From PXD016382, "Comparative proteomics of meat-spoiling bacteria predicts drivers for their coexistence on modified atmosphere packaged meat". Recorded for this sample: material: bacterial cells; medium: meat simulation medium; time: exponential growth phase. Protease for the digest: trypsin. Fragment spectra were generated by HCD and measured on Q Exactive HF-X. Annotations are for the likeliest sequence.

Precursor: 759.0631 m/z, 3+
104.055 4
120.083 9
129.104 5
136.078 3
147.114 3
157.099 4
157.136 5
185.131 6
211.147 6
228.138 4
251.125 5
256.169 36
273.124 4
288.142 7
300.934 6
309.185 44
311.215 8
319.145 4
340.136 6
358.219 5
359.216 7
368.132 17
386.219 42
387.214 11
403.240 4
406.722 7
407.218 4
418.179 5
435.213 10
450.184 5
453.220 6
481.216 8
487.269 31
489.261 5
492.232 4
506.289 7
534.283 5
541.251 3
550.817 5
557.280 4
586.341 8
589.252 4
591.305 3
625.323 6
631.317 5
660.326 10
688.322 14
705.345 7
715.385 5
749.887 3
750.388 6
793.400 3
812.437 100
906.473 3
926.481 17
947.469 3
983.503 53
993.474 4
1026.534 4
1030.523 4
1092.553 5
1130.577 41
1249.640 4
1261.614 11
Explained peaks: [(625.32, "y12++"), (185.13, "b2"), (157.14, "a2"), (129.10, "y1-H2O"), (1026.53, "b11"), (1249.64, "y12"), (104.06, "M immonium"), (793.40, "y8"), (906.47, "y9"), (147.11, "y1")]
ID: AILEGAQASNAPVM[+15.9949]IQTSMGAAK (0.60)
Probable second peptide in the scan: VGVMFGNPEVTPGGR, 2+, precursor 758.89. Ions: b2 157.10, b3 256.17, y4 386.22, y5 487.27, b5 534.28, y6 586.34, b6 591.31, b7 705.35, y7 715.39, y8 812.44, y9 926.48, y10 983.50, y11 1130.58, y12 1261.61